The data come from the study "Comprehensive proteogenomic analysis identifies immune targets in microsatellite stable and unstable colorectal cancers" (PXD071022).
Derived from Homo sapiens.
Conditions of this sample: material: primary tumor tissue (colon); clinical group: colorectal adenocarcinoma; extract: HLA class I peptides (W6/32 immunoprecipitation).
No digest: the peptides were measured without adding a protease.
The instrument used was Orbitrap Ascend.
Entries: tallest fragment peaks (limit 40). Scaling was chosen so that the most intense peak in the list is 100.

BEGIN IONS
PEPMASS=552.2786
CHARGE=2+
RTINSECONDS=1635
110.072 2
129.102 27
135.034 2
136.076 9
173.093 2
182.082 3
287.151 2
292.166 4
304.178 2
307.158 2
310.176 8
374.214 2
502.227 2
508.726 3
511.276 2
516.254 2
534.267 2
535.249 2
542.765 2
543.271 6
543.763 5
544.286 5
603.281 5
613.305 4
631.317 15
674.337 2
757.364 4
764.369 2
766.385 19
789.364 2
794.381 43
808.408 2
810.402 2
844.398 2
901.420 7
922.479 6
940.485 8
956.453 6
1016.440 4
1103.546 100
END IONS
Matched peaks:
y1: 182.082
y2: 310.176
b5: 544.286
b6: 631.317
b7: 794.381
b8: 922.479
y2-H2O: 292.166
b6-H2O: 613.305
b6-H2O(2+): 307.158
a7: 766.385
parent-H2O(2+): 543.271
parent-NH3(2+): 543.763
parent: 1103.546
immonium Y: 136.076
Possible sequences:
#1 RSSNVSYKY [0.99]
Monoisotopic mass: 1102.5407 Da
Precursor error: +1.7 ppm
Intensity explained: 70%
Cleavages seen: 4 of 8
Precursor neutral mass: 1102.543 Da
Probable second peptide in the scan: EALDYHRQA, charge 2, m/z 551.77; its peaks: y3 374.214, y4 511.276, y5 674.337, y6 789.364